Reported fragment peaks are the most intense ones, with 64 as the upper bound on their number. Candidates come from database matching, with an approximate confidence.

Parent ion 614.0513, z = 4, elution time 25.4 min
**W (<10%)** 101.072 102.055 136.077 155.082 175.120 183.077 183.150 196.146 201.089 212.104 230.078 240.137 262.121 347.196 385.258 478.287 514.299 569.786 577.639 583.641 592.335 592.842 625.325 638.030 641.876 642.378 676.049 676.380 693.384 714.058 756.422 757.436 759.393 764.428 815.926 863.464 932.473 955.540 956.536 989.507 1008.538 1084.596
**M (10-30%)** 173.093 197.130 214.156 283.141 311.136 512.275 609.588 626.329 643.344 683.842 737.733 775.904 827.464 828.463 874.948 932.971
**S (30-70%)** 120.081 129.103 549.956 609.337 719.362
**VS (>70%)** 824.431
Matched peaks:
* 101.07 = Imm-Q
* 102.06 = a1+
* 120.08 = Imm-F
* 136.08 = Imm-Y
* 173.09 = a2+
* 175.12 = y1+
* 183.08 = b2-H2O+
* 201.09 = b2+
* 230.08 = internal-ND
* 262.12 = internal-FN
* 311.14 = b4-H2O+
* 347.20 = y5++
* 512.28 = y8++
* 549.96 = y14+++
* 569.79 = y9++
* 583.64 = y15+++
* 625.33 = internal-PLADLD
* 626.33 = y10++
* 683.84 = y11++
* 693.38 = y5+
* 719.36 = y12++
* 775.90 = y13++
* 824.43 = y14++
* 874.95 = y15++
* 932.47 = y16++
* 932.97 = y16++ M+1
Putative IDs:
1. EAGAFNDTPLADLDSKDYAQRR - confident
PTMs: none; Theoretical neutral mass: 2452.1619 Da; Matched intensity: 54%; Bonds covered: 12 of 21; Precursor neutral mass: 2452.176 Da

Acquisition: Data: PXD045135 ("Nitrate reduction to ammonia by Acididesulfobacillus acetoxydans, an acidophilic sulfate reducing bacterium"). Sample: Acididesulfobacillus acetoxydans. Experimental condition: strain: DSM 29876; material: cells; medium: anoxic basal medium with glycerol and yeast extract; time: mid-exponential phase; treatment: nitrate as electron acceptor (20 mM nitrate). Cleaved with trypsin. Precursors were fragmented using HCD; instrument: Orbitrap Exploris 480.